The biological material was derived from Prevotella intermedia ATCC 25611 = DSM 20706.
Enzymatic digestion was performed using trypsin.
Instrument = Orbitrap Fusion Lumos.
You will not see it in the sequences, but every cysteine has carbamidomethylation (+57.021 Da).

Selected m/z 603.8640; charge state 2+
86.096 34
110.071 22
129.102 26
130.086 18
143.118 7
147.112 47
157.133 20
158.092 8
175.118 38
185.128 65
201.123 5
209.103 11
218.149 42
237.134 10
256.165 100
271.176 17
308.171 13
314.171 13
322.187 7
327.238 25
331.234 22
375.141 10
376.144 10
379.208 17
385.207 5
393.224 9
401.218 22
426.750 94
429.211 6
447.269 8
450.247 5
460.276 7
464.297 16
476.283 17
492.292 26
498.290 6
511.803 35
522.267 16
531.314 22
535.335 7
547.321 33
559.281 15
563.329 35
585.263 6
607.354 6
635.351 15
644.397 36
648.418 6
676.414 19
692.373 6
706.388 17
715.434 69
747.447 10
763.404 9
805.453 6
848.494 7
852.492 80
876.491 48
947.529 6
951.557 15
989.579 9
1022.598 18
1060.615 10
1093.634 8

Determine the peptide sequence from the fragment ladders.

Precursor m/z 603.8640 at 2+ works out to 1205.713 Da neutral mass.

y ions, from the C-terminus, starting at water plus a proton (19.018):
y1 147.112: +128.094 = K
y2 218.149: +71.037 = A
y3 331.234: +113.085 = L/I
y4 460.276: +129.042 = E
y5 531.314: +71.038 = A
y6 644.397: +113.083 = L/I
y7 715.434: +71.037 = A
y8 852.492: +137.058 = H
y9 951.557: +99.065 = V
y10 1022.598: +71.041 = A
y11 1093.634: +71.036 = A
Going from the last y ion to the whole peptide (MH+): 113.09 = L/I

b series, N-terminal end first, starting from the mass of a proton (1.007):
b2 185.128: +184.121 = possibly A + L/I (order not shown)
b3 256.165: +71.037 = A
b5 492.292: +236.127 = possibly H + V (order not shown)
b6 563.329: +71.037 = A
b7 676.414: +113.085 = L/I
b8 747.447: +71.033 = A
b9 876.491: +129.044 = E
b10 989.579: +113.088 = L/I
b11 1060.615: +71.036 = A
Between the last b ion and the whole peptide (MH+ - H2O): 128.10 = K

It matches LAAVHAIAELAK, which is 1205.713 Da by calculation. Note that the steps do not separate L from I.

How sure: confident, 99%
Assignments: 86.096 is L/I immonium, 110.071 is H immonium, 129.102 is y_1-H2O+, 130.086 is y_1-NH3+, 147.112 is y_1+, 157.133 is a_2+, 185.128 is b_2+, 201.123 is y_2-NH3+, 209.103 is int HA, 218.149 is y_2+, 237.134 is int VH, 256.165 is b_3+, 308.171 is int AVH, 314.171 is int IAE, 322.187 is int HAI, 331.234 is y_3+, 379.208 is int AAVH, 385.207 is int AIAE, 393.224 is int HAIA, 426.750 is y_8++, 460.276 is y_4+, 464.297 is a_5+, 476.283 is y_9++, 492.292 is b_5+, 511.803 is y_10++, 531.314 is y_5+, 535.335 is a_6+, 547.321 is y_11++, 563.329 is b_6+, 644.397 is y_6+, 648.418 is a_7+, 676.414 is b_7+, 715.434 is y_7+, 747.447 is b_8+, 848.494 is a_9+, 852.492 is y_8+, 876.491 is b_9+, 951.557 is y_9+, 989.579 is b_10+, 1022.598 is y_10+, 1060.615 is b_11+, 1093.634 is y_11+